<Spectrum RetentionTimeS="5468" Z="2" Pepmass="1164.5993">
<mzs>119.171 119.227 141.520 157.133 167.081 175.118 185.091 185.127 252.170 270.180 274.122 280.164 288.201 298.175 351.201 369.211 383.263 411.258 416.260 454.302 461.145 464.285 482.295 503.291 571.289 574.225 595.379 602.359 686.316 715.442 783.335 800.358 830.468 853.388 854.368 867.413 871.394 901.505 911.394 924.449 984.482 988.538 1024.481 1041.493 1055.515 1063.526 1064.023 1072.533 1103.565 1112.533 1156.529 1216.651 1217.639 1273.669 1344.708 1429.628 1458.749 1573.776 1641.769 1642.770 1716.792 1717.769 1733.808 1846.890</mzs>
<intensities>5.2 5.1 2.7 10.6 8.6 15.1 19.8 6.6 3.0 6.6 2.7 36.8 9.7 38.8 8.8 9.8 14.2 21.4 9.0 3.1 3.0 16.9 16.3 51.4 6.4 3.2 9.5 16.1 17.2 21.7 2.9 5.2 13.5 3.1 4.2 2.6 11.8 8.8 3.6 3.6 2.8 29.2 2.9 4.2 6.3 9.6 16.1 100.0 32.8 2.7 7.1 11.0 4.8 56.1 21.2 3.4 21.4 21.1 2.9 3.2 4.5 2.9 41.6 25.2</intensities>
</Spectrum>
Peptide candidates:
1) AIPSIIC[Carbamidomethyl]DNAGLDSADLVSQLR, 99%
Chemical formula: C98H166N28O35S | Error: +2.1 ppm | Explained intensity: 88% | Precursor neutral mass: 2327.184 Da | Order not shown by the fragments: A1-I2, P3-S4
Peak labels: 175.118: y1 | 288.201: y2 | 416.260: y3 | 503.291: y4 | 602.359: y5 | 715.442: y6 | 830.468: y7 | 901.505: y8 | 988.538: y9 | 1103.565: y10 | 1216.651: y11 | 1273.669: y12 | 1344.708: y13 | 1458.749: y14 | 1573.776: y15 | 1733.808: y16 | 867.413: y16++ | 1846.890: y17 | 1072.533: y20++ | 185.127: b2 | 369.211: b4 | 482.295: b5 | 595.379: b6 | 984.482: b9 | 1055.515: b10 | 1112.533: b11 | 1716.792: y16-NH3 | 1063.526: y20-H2O++ | 1064.023: y20-NH3++ | 351.201: b4-H2O | 464.285: b5-H2O | 157.133: a2 | 454.302: a5 | 167.081: internal-PS-H2O | 185.091: internal-PS | 274.122: internal-IC[Carbamidomethyl] | 280.164: internal-IPS-H2O | 298.175: internal-IPS | 411.258: internal-IPSI | 461.145: internal-C[Carbamidomethyl]DNA | 571.289: internal-PSIIC[Carbamidomethyl] | 686.316: internal-PSIIC[Carbamidomethyl]D

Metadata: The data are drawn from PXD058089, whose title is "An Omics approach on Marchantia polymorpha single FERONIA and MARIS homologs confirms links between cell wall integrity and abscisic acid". Taxonomy: Marchantia polymorpha. Experimental condition: run type: fraction series; material: thallus with rhizoids; pooled conditions: Tak-1, Tak-2, Mpfer-1, Mpmri-1; extract: strong cation exchange fractionation; fraction: SCX fraction 5. Proteins were digested with trypsin. The spectra come from Q Exactive Plus, and fragmentation was by HCD.